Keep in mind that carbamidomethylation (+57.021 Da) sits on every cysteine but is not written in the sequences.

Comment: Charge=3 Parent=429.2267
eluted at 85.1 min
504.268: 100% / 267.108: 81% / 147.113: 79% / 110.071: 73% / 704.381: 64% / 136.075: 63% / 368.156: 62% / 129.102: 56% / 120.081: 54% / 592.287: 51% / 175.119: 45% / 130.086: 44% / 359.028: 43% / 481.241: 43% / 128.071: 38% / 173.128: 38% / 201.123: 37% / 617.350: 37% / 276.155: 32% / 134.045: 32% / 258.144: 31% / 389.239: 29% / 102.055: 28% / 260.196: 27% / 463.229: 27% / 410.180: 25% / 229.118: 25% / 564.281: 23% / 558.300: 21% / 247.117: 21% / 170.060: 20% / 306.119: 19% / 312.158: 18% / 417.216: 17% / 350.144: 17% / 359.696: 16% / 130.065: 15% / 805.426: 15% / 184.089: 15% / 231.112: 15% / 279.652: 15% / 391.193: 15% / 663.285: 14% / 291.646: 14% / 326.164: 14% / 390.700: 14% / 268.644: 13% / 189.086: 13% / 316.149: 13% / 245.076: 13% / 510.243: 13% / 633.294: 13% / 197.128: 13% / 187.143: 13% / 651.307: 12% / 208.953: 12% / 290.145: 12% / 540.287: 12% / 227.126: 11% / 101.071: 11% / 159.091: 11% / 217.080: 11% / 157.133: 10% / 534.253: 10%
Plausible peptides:
#1 HETLTSLN[Deamidated]LEK | 99%
PTMs: deamidation on N8
Formula: C55H92N14O21
Calculated monoisotopic mass: 1284.6561 Da
Mass error: +1.6 ppm
Intensity explained: 55%
Bond coverage: 9 of 10
Precursor neutral mass: 1284.658 Da
Residues whose order the peaks leave open: H1-E2
Peak annotations: 147.113: y1, 276.155: y2, 389.239: y3, 504.268: y4, 617.350: y5, 704.381: y6, 805.426: y7, 267.108: b2, 368.156: b3, 481.241: b4, 291.646: b5++, 129.102: y1-H2O, 130.086: y1-NH3, 258.144: y2-H2O, 350.144: b3-H2O, 463.229: b4-H2O, 564.281: b5-H2O, 651.307: b6-H2O, 173.128: internal SL-CO, 189.086: internal TS, 201.123: internal SL, 229.118: internal LN[Deamidated], 316.149: internal SLN[Deamidated], 102.055: imm(E), 110.071: imm(H)

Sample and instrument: Sampled organism(s): Homo sapiens. Conditions of this sample: material: colorectal tissue, microdissected cells (FFPE); clinical group: adenoma. enzyme=trypsin. The experiment used HCD for fragmentation.